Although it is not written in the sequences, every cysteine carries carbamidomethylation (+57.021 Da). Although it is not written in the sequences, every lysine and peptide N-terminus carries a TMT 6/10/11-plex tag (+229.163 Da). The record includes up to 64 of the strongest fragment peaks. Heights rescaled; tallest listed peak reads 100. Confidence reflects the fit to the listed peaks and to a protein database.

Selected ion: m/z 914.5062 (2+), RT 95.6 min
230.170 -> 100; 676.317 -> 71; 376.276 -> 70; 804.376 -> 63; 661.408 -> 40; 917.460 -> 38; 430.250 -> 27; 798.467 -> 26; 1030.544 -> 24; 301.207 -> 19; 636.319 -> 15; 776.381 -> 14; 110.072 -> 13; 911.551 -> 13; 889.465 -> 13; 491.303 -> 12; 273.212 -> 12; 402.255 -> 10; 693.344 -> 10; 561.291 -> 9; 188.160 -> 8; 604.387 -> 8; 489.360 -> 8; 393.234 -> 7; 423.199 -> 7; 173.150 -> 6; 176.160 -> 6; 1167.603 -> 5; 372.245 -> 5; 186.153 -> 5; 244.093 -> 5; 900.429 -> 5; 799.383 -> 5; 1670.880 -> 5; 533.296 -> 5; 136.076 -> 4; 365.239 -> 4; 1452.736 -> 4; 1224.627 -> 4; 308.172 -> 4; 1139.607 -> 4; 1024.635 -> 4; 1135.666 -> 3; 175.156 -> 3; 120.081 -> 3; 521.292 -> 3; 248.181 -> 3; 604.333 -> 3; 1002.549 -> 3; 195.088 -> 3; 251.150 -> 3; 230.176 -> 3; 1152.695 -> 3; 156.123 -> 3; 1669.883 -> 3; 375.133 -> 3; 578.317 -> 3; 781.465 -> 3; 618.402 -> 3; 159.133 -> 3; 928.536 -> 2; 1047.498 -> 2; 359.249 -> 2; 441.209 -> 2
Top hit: AEMDQILHGLDK
Estimated confidence: 99%
Other contenders: none
Modifications: only the fixed ones; Formula: C74[13C]8H136N18[15N]2O24S; Theoretical neutral mass: 1826.9966 Da; Precursor error: +0.7 ppm; Bond coverage: 11 of 11; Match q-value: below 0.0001; Species: Homo sapiens
Matched peaks: y1 376.276, y2 491.303, y3 604.387, y4 661.408, y5 798.467, y6 911.551, y7 1024.635, y8 1152.695, b1 301.207, b2 430.250, b3 561.291, b4 676.317, b5 804.376, b6 917.460, b7 1030.544, b8 1167.603, b9 1224.627, b11 1452.736, y1-NH3 359.249, y8-NH3 1135.666, b6-NH3 900.429, a1 273.212, a2 402.255, a3 533.296, a5 776.381, a6 889.465, a7 1002.549, a8 1139.607, internal HG 195.088, internal DQ 244.093, internal LH 251.150, internal LHG 308.172, internal MDQ 375.133, internal HGLD 423.199, imm. H 110.072, intact tag 230.170

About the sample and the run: The sample originates from Homo sapiens. The sample: run type: fraction series; material: cells; fraction: 4. Proteins were subjected to digestion with trypsin. Data were collected with HCD fragmentation on Q Exactive HF.